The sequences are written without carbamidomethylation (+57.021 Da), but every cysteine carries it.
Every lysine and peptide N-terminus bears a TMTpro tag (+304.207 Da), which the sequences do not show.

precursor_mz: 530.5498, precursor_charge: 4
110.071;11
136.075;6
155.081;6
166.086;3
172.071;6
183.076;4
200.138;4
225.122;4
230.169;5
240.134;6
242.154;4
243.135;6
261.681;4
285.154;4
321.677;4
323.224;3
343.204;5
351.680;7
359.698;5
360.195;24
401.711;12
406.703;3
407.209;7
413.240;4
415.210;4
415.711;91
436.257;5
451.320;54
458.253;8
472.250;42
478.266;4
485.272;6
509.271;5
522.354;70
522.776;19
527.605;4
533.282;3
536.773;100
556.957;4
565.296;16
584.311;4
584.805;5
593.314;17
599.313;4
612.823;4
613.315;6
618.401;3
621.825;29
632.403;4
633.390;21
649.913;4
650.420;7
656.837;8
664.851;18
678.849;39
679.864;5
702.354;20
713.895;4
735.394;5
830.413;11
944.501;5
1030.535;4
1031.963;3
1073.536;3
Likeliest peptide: MEHQLELGNLQAK
Conf.: very high, 99%
Runners-up: none found
PTMs: only the fixed ones
Error: -2.4 ppm
Share of listed intensity explained: 73%
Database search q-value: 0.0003
Protein: CAP-Gly domain-containing linker protein 2 (CLIP2, Q9UDT6)
Taxon: Homo sapiens
Neutral mass: 2118.170 Da
Fragment matches:
451.320 → y1 +K
522.354 → y2 +A
261.681 → y2^2
650.420 → y3 +Q
436.257 → b1 +M
565.296 → b2 +E
702.354 → b3 +H
351.680 → b3^2
830.413 → b4 +Q
415.711 → b4^2
472.250 → b5^2 +L
536.773 → b6^2 +E
593.314 → b7^2 +L
621.825 → b8^2 +G
678.849 → b9^2 +N
735.394 → b10^2 +L
632.403 → y3-H2O
633.390 → y3-NH3
406.703 → b4-H2O^2
584.311 → b7-H2O^2
584.805 → b7-NH3^2
612.823 → b8-H2O^2
613.315 → b8-NH3^2
172.071 → internal-GN
225.122 → internal-LE-H2O
243.135 → internal-LE
285.154 → internal-LGN
413.240 → internal-LELG
110.071 → H immonium

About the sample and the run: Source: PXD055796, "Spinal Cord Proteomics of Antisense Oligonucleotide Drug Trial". The sample material stems from Homo sapiens. The enzyme used for digestion was trypsin. The instrument in this experiment was Orbitrap Astral; ions were fragmented by HCD.